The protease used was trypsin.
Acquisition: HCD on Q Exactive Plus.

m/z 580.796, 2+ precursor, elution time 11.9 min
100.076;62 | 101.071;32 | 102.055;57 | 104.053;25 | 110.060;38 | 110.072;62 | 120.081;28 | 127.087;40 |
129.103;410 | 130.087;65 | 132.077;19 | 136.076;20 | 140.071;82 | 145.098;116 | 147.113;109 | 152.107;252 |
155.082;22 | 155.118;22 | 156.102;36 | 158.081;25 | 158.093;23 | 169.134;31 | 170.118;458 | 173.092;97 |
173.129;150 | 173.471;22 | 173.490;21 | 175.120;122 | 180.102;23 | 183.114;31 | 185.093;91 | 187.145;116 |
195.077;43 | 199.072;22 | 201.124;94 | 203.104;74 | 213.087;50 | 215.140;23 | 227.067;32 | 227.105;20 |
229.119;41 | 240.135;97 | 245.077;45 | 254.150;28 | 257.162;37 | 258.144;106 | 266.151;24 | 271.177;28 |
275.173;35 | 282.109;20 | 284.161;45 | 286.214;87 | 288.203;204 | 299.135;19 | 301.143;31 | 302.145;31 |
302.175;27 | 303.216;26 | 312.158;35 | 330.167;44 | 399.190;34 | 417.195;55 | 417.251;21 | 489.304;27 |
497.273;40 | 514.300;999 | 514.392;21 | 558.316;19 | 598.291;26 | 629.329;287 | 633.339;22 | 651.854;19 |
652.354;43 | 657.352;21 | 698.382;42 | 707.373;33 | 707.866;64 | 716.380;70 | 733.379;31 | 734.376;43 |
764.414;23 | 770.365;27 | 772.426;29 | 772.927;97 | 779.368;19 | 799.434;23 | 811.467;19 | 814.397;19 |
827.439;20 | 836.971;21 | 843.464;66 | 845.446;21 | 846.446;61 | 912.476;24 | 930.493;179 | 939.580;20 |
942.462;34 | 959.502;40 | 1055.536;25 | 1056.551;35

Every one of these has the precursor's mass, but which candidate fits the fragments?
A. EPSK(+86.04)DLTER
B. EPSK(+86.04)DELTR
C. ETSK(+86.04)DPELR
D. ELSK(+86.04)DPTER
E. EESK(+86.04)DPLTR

ETSK(+86.04)DPELR, labeled C.

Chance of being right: 90%
Explained peaks:
102.055,a1
158.093,y1-NH3
175.120,y1
203.104,a2
213.087,b2-H2O
271.177,y2-NH3
288.203,y2
417.251,y3
497.273,y4-NH3
514.300,y4
629.329,y5
843.464,y6
912.476,y7-H2O
930.493,y7